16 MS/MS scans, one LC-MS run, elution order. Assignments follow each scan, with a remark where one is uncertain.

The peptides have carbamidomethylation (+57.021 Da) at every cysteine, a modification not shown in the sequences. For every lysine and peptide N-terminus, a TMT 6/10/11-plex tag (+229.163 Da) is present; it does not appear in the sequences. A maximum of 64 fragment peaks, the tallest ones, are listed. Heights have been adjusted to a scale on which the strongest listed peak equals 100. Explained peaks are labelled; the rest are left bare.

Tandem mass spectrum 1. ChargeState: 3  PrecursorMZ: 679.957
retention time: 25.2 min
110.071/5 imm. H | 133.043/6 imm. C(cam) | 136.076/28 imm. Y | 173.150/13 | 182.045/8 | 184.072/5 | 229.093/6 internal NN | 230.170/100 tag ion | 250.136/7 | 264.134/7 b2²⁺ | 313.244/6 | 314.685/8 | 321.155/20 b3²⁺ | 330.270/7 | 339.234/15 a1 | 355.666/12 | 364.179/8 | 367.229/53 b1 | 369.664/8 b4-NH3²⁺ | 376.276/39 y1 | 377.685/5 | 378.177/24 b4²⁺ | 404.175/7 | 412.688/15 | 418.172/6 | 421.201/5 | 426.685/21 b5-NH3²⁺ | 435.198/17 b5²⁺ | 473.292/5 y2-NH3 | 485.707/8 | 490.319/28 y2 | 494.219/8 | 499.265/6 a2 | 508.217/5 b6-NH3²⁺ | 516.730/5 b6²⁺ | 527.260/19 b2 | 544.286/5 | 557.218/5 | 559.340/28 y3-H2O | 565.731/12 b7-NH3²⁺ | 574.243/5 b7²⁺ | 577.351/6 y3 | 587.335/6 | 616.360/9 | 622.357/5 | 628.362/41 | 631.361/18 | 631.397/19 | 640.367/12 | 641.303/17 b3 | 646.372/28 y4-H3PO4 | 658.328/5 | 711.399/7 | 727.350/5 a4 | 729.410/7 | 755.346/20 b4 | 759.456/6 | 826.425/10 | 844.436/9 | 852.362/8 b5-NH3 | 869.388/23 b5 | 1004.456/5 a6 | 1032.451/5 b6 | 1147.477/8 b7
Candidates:
1. HCNNNYDM(ox)S(ph)SNK	65%
2. HCNNNYDM(ox)SS(ph)NK	35%
The site of the modification is ambiguous.
Protein's organism: Plasmodium falciparum

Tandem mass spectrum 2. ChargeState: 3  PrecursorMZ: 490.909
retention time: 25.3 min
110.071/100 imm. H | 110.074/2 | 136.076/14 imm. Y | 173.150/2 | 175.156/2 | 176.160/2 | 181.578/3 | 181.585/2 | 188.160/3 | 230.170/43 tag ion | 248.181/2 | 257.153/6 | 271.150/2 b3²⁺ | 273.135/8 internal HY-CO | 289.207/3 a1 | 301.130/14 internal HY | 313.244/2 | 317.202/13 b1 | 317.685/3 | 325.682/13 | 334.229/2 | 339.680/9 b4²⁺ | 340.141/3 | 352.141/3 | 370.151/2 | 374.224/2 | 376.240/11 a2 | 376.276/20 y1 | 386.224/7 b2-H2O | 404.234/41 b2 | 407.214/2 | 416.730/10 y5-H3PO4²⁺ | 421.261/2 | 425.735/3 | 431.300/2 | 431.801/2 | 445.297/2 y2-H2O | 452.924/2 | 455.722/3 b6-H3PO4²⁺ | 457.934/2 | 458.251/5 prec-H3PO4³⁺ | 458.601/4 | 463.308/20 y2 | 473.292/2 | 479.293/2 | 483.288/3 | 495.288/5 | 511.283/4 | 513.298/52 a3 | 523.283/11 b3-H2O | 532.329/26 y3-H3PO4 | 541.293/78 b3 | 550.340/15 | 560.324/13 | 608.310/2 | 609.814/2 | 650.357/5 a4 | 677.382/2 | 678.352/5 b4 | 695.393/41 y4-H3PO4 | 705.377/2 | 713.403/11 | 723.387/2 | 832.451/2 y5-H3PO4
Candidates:
1. SSHHYS(ph)SK	99%
Bonds covered: 6 of 7
Protein's organism: Plasmodium falciparum
Order taken from the database: Y5-S6

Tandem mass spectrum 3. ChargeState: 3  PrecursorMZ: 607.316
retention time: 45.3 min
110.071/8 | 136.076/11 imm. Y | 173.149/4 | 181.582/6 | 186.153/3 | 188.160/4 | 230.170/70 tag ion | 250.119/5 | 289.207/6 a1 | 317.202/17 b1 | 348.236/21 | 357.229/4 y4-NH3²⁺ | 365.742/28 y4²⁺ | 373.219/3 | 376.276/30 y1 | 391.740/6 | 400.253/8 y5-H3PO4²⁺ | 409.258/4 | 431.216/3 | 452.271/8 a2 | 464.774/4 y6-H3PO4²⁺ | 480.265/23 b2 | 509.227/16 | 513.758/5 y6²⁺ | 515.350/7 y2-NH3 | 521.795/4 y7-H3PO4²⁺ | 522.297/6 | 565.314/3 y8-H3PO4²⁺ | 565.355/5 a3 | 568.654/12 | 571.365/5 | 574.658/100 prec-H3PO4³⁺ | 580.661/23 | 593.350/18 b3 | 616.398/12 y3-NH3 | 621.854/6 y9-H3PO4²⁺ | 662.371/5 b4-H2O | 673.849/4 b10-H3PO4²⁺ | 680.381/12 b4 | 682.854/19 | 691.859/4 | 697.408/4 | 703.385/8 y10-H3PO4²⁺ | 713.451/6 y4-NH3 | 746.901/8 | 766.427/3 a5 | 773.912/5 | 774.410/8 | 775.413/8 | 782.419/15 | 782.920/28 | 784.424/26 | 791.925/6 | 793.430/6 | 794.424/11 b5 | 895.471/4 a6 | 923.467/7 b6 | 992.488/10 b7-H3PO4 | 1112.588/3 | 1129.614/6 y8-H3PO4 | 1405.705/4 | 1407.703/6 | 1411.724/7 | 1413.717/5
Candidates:
1. SYLSNES(ph)PTRK	99%
Bonds covered: 8 of 10
Protein's organism: Plasmodium falciparum
Order taken from the database: P8-R10

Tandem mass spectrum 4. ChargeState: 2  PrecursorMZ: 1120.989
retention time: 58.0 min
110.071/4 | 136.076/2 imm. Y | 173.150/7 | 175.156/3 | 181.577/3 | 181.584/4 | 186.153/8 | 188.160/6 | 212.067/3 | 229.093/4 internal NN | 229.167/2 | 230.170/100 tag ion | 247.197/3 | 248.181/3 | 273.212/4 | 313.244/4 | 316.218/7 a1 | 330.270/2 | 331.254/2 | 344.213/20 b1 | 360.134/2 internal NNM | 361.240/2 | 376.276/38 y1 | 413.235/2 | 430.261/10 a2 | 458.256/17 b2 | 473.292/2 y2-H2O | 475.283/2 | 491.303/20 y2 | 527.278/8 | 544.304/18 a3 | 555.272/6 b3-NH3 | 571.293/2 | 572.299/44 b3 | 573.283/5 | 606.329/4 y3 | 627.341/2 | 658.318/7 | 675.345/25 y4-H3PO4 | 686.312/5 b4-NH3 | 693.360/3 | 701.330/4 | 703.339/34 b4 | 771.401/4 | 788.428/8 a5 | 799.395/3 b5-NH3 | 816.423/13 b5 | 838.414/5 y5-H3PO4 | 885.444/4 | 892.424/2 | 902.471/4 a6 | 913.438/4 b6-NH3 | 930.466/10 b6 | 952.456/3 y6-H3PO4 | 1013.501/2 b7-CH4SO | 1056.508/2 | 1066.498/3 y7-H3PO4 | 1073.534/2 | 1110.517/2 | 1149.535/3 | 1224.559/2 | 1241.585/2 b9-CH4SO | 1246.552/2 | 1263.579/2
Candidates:
1. NNNMINM(ox)NNYS(ph)DDK	99%
Bonds covered: 9 of 13
Protein's organism: Plasmodium falciparum
Order taken from the database: M7-S11

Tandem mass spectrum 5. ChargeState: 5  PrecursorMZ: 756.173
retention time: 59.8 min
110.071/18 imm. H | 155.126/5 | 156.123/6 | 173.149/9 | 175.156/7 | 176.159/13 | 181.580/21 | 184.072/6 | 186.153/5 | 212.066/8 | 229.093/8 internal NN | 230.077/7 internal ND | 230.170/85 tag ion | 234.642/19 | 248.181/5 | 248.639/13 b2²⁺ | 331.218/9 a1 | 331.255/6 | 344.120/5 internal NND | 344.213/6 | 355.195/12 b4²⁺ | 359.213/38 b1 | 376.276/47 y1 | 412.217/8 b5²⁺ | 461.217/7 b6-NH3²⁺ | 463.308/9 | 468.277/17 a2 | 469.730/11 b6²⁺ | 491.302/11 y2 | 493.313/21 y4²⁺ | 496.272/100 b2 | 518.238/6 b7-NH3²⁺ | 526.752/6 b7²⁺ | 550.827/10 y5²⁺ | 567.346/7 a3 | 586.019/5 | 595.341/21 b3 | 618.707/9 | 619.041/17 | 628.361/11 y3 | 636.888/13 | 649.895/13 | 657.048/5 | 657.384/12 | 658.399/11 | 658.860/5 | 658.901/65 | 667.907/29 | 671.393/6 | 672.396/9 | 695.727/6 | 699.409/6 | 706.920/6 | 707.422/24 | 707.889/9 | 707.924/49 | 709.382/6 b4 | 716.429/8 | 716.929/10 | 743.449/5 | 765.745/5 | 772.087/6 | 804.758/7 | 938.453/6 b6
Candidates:
1. EHVNNDNSNNNNDDVS(ph)LKDDKHDK	50%
2. EHVNNDNS(ph)NNNNDDVSLKDDKHDK	50%
The site of the modification is ambiguous.
Protein's organism: Plasmodium falciparum

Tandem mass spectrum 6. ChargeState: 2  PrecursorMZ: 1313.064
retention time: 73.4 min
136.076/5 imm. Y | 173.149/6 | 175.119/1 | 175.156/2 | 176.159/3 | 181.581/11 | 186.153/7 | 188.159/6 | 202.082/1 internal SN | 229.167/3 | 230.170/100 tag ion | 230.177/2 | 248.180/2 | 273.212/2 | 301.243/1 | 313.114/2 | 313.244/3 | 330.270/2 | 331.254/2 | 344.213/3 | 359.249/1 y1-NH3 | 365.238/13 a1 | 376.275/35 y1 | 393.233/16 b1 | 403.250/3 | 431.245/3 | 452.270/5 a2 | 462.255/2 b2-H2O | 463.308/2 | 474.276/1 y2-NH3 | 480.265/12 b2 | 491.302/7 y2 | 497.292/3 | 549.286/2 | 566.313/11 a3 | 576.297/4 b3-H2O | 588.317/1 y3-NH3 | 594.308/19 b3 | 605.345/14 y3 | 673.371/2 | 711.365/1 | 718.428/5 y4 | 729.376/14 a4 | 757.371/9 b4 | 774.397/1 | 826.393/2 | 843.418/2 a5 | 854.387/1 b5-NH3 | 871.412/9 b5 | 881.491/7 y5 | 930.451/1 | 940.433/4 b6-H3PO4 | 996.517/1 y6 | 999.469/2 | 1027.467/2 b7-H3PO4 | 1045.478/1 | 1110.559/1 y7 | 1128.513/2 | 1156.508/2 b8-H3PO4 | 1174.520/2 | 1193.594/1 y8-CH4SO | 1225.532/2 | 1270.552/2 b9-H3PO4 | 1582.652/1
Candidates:
1. YSNYNS(ph)SENM(ox)NDYINDK	70%
2. YSNYNSS(ph)ENM(ox)NDYINDK	30%
The site of the modification is ambiguous.
Protein's organism: Plasmodium falciparum

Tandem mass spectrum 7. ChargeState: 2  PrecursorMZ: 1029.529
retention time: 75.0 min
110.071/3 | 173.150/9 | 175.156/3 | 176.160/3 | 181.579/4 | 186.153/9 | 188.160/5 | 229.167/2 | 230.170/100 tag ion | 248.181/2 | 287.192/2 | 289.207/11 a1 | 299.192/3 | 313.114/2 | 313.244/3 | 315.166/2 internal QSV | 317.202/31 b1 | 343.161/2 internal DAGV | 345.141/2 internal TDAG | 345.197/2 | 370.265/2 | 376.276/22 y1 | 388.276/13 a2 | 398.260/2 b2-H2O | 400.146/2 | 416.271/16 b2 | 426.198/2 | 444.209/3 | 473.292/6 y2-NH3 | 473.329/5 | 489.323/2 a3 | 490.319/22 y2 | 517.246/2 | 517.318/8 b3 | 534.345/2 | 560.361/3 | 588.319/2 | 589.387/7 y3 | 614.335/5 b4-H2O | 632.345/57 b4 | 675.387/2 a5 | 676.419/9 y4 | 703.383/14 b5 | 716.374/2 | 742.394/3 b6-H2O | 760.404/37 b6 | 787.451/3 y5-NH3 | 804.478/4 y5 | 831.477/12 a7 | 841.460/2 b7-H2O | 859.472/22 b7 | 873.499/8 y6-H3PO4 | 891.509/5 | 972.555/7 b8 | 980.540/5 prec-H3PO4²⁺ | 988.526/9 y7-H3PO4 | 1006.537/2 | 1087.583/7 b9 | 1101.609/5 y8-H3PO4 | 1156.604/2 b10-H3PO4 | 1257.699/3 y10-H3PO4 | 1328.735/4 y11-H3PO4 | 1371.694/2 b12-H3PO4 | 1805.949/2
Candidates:
1. SVTDAGVIDS(ph)QSVNK	99%
Bonds covered: 14 of 14
Protein's organism: Plasmodium falciparum
Order taken from the database: none

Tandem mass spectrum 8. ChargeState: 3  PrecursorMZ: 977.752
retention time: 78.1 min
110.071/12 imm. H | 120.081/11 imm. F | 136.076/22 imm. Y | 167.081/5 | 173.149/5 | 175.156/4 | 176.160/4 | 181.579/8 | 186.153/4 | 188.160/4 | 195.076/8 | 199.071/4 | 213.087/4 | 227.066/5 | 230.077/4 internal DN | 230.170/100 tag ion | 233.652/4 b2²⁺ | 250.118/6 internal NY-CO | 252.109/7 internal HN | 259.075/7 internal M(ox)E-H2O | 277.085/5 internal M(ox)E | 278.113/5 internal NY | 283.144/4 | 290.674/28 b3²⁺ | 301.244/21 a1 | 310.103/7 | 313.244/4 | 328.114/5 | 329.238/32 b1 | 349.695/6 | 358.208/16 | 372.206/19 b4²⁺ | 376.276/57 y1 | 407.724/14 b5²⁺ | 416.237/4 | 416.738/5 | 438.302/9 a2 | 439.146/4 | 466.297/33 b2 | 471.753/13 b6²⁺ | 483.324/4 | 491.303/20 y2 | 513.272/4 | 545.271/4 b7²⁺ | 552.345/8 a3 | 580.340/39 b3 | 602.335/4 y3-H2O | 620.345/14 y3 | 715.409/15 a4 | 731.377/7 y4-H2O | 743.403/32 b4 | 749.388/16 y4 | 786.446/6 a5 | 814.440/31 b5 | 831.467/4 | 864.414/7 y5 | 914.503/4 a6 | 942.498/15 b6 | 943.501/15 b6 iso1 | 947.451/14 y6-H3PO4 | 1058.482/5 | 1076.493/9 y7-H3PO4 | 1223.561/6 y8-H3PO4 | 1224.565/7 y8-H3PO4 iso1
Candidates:
1. VHNYAQM(ox)EDNYFET(ph)DEEDK	98%
Bonds covered: 12 of 18
Protein's organism: Plasmodium falciparum
Order taken from the database: E8-T14

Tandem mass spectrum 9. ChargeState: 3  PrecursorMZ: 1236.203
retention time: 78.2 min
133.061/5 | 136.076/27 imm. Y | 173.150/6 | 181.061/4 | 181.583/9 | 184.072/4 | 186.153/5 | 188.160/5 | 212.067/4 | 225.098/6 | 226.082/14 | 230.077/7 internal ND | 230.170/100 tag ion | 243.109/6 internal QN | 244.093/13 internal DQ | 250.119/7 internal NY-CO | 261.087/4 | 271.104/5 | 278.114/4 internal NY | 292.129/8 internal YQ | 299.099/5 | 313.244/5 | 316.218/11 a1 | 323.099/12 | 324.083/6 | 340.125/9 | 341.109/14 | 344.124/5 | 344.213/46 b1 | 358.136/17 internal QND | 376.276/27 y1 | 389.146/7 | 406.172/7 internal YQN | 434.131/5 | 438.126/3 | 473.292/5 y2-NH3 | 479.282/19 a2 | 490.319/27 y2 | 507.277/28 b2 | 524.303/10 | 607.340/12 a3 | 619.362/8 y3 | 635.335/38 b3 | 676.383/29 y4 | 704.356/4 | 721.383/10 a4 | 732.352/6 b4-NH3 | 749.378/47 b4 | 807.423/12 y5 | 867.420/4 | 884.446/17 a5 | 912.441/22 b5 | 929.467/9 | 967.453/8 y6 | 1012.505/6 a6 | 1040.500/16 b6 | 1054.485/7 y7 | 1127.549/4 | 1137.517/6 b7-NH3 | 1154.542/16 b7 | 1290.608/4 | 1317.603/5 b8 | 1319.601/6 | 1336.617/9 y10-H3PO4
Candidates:
1. NYQNYQNYQNDQNDQIVS(ph)NSCMGENK	95%
Bonds covered: 15 of 25
Protein's organism: Plasmodium falciparum
Order taken from the database: Q9-N19

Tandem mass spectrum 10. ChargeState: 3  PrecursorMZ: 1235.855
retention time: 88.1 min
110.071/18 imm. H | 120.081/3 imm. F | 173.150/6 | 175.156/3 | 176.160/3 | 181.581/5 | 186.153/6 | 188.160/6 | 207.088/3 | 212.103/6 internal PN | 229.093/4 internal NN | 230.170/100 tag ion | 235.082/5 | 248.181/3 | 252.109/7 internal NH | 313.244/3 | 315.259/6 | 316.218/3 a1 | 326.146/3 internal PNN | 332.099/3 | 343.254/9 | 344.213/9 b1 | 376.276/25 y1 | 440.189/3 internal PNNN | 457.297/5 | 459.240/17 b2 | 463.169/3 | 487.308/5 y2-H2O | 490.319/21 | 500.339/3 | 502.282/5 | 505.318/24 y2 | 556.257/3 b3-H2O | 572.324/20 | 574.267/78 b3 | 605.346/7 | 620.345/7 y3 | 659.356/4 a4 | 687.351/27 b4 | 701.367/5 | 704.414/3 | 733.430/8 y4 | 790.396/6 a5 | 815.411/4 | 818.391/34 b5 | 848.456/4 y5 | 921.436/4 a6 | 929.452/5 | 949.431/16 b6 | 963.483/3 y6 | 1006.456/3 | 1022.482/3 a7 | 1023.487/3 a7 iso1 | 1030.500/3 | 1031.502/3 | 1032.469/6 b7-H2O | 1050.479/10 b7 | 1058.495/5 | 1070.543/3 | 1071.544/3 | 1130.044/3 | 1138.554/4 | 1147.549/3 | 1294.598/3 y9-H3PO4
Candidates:
1. NDDIMMTPNNNHNNNTEDFS(ph)DDDLDEK	85%
2. NDDIMMTPNNNHNNNT(ph)EDFSDDDLDEK	10%
The site of the modification is ambiguous.
Bonds covered: 13 of 26
Protein's organism: Plasmodium falciparum
Order taken from the database: P8-D21

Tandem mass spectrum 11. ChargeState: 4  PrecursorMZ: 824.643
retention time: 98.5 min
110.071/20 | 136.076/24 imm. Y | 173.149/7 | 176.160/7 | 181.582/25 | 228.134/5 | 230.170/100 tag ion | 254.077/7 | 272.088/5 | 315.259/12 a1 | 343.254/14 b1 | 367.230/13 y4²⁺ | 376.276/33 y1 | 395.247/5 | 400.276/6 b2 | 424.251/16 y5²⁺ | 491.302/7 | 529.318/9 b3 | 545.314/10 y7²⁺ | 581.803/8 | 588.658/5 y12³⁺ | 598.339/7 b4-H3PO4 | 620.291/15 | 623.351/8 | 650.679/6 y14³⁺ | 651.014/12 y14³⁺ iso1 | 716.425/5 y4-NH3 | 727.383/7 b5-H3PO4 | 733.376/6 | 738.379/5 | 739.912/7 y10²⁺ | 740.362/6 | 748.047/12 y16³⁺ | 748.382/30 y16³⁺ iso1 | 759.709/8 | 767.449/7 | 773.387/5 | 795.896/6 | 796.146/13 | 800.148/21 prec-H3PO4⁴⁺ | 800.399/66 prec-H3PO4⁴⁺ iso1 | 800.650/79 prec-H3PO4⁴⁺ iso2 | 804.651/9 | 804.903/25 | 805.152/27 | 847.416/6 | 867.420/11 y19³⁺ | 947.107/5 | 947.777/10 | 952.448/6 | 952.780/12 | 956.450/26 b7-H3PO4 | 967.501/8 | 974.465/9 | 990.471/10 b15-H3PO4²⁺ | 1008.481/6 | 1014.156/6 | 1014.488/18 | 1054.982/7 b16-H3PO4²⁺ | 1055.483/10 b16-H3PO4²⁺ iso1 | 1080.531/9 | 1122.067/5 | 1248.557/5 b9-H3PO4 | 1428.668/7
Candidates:
1. IGES(ph)ENDYEGEREFLELENSNRK	99%
Bonds covered: 12 of 22
Protein's organism: Plasmodium falciparum
Order taken from the database: E5-D7, Y8-E9, G10-E11, R12-E13, F14-E16, L17-E18, S20-R22

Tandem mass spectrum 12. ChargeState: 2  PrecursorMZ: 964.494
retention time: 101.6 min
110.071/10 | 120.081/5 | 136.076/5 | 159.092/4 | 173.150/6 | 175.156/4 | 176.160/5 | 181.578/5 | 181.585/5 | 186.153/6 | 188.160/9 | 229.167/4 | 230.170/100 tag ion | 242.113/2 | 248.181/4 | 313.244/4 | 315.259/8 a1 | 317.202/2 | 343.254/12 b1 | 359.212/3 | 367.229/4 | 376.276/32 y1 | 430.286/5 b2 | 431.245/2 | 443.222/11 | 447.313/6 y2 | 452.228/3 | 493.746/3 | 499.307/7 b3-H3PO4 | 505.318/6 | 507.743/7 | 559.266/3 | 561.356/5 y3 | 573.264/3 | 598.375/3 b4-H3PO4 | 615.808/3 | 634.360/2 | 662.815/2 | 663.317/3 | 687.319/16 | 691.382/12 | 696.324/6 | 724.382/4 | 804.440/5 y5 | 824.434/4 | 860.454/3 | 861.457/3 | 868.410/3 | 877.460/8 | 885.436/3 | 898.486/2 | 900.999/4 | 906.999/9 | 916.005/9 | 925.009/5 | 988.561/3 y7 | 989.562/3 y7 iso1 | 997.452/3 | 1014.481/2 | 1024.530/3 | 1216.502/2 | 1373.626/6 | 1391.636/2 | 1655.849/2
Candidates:
1. LSS(ph)VEDAINENAK	98%
Bonds covered: 7 of 12
Protein's organism: Plasmodium falciparum
Order taken from the database: S3-D6, A7-I8, N9-E10

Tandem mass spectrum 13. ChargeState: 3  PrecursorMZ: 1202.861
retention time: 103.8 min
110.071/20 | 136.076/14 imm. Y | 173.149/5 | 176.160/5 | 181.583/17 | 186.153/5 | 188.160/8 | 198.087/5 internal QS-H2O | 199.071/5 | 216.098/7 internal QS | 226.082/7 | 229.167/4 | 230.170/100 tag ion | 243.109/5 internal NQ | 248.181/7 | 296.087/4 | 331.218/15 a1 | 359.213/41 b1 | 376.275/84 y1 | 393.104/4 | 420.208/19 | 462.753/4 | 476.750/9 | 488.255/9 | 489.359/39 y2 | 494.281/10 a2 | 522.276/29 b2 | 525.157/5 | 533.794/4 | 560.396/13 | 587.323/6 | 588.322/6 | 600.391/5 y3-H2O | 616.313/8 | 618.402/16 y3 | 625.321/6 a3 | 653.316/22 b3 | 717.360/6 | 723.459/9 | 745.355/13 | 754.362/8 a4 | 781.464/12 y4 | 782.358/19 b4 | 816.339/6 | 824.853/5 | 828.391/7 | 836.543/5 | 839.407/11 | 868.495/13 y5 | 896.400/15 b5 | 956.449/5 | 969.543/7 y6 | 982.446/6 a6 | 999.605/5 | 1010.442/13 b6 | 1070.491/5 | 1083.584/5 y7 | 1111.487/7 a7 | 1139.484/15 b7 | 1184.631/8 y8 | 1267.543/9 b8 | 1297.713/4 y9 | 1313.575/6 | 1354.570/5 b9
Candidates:
1. EYMENNEQSMNQS(ph)DDNALTNTSYEIK	85%
2. EYMENNEQS(ph)MNQSDDNALTNTSYEIK	15%
The site of the modification is ambiguous.
Bonds covered: 18 of 25
Protein's organism: Plasmodium falciparum
Order taken from the database: M10-A17

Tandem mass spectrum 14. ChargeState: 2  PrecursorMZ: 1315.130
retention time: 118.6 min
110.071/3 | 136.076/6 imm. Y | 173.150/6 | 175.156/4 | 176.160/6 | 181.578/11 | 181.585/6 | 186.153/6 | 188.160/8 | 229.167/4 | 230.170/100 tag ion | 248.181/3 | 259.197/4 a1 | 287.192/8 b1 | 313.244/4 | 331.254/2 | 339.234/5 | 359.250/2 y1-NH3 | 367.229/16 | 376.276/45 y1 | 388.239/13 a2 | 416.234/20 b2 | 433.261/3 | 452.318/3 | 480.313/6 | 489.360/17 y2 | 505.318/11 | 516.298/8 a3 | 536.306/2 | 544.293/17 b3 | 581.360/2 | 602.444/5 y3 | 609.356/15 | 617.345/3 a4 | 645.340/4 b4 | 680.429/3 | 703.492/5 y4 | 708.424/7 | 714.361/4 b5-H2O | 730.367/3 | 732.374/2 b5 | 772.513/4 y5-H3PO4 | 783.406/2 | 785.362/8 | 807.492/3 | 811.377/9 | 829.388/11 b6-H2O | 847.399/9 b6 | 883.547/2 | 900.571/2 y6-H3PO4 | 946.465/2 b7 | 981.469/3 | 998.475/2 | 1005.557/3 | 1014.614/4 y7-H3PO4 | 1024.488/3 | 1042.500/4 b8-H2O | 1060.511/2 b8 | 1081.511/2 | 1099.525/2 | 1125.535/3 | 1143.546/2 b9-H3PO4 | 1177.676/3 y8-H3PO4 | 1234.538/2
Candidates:
1. GEQTSDVNT(ph)LYNQS(ph)TILK	95%
Bonds covered: 12 of 17
Protein's organism: Plasmodium falciparum
Order taken from the database: T9-S14

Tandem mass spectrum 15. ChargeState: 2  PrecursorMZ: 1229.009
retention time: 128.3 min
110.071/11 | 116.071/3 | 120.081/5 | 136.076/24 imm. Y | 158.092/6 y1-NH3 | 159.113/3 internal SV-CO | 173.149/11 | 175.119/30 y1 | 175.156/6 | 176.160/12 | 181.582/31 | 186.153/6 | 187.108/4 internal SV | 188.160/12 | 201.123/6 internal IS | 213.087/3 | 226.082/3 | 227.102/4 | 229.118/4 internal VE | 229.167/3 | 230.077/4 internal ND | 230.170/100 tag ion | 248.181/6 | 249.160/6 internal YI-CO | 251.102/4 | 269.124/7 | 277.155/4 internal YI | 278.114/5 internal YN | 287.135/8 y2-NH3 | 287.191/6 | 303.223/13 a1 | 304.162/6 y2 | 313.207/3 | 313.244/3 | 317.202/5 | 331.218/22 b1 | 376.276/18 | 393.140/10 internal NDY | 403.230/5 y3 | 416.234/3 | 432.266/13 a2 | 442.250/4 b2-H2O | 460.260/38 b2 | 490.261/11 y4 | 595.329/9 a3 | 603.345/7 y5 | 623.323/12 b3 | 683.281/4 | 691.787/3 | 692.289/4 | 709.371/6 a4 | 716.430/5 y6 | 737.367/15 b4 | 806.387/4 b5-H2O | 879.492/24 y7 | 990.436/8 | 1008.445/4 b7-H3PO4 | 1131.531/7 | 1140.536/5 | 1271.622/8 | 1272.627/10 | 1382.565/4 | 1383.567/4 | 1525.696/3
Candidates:
1. TEYNSS(ph)DY(ph)NDYIISVER	35%
2. TEYNS(ph)SDY(ph)NDYIISVER	35%
3. TEYNS(ph)S(ph)DYNDYIISVER	30%
The site of the modification is ambiguous.
Protein's organism: Plasmodium falciparum

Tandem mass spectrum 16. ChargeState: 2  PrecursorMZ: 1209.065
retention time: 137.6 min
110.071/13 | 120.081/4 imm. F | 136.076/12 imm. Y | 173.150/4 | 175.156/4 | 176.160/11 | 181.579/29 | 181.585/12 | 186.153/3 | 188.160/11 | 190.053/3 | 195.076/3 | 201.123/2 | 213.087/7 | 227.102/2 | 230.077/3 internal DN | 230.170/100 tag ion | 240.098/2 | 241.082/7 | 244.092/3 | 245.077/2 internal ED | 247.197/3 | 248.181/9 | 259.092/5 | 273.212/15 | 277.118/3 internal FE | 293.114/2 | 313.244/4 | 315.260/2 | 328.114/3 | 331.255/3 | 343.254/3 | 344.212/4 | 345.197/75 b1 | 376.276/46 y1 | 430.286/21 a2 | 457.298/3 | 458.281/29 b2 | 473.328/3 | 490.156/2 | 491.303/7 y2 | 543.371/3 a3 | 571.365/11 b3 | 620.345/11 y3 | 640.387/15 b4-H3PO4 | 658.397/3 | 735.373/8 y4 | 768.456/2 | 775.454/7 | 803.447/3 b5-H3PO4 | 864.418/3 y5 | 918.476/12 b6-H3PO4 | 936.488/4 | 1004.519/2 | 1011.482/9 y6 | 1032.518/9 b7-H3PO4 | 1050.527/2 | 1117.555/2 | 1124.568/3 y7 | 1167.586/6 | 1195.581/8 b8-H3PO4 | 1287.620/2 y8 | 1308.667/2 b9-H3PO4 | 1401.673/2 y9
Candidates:
1. DIIS(ph)YDNYIFEDEDK	99%
Bonds covered: 12 of 14
Protein's organism: Plasmodium falciparum
Order taken from the database: S4-D6

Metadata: Derived from Plasmodium falciparum 3D7. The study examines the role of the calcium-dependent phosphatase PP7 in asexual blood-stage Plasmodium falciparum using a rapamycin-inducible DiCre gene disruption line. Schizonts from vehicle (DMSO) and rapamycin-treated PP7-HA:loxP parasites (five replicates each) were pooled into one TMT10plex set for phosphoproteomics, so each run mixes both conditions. Conditions of this sample: strain: 3D7 DiCre PP7-HA:loxP; material: schizonts (saponin-lysed parasite pellet); medium: RPMI 1640 with Albumax II in human erythrocytes; extract: SMOAC phosphopeptide enrichment, basic reversed-phase fractionation; tmt channels: vehicle (DMSO) vs rapamycin-induced PP7 disruption, 5 each; fraction: fraction 4. Protease: trypsin. Spectra from Orbitrap Eclipse, fragmentation method HCD.